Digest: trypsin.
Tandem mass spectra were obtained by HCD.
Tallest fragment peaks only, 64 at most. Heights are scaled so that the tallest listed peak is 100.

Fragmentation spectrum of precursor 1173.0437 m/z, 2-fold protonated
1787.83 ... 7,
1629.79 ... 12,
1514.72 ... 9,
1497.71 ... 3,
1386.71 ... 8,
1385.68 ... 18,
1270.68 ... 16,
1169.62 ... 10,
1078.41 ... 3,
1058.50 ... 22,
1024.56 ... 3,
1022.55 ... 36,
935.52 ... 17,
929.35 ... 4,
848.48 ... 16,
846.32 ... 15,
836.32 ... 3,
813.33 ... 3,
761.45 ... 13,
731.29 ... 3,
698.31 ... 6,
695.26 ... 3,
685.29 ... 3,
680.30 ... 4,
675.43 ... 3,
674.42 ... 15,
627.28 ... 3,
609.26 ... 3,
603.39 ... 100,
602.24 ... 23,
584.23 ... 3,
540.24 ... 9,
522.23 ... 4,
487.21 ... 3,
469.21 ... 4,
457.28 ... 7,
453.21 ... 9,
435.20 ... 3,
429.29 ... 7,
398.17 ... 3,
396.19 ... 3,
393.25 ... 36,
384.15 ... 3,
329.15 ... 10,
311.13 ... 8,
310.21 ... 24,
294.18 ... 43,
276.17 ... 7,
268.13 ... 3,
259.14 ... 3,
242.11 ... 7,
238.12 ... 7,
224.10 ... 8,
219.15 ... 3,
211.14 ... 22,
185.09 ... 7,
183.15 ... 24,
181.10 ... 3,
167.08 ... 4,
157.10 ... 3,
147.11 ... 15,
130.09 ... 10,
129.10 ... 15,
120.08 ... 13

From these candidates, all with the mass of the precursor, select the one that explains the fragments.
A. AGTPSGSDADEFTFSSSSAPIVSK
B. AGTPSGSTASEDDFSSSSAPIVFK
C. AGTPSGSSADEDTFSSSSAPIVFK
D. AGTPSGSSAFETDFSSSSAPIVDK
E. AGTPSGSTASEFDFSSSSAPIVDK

C

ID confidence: 99%
Fragment ions: 147.11 -> y1, 294.18 -> y2, 393.25 -> y3, 603.39 -> y5, 674.42 -> y6, 761.45 -> y7, 848.48 -> y8, 935.52 -> y9, 1022.55 -> y10, 1169.62 -> y11, 1270.68 -> y12, 1385.68 -> y13, 1514.72 -> y14, 1629.79 -> y15, 1787.83 -> y17, 1058.50 -> y21 2+, 129.10 -> y1-H2O, 130.09 -> y1-NH3, 276.17 -> y2-H2O, 1497.71 -> y14-NH3, 396.19 -> b5-H2O, 453.21 -> b6-H2O, 540.24 -> b7-H2O, 627.28 -> b8-H2O, 698.31 -> b9-H2O, 813.33 -> b10-H2O, 157.10 -> internal-PS-CO, 167.08 -> internal-PS-H2O, 183.15 -> internal-PI-CO, 185.09 -> internal-PS, 211.14 -> internal-PI, 224.10 -> internal-PSG-H2O, 242.11 -> internal-PSG, 310.21 -> internal-PIV, 329.15 -> internal-PSGS, 457.28 -> internal-PIVF, 487.21 -> internal-PSGSSA, 120.08 -> F immonium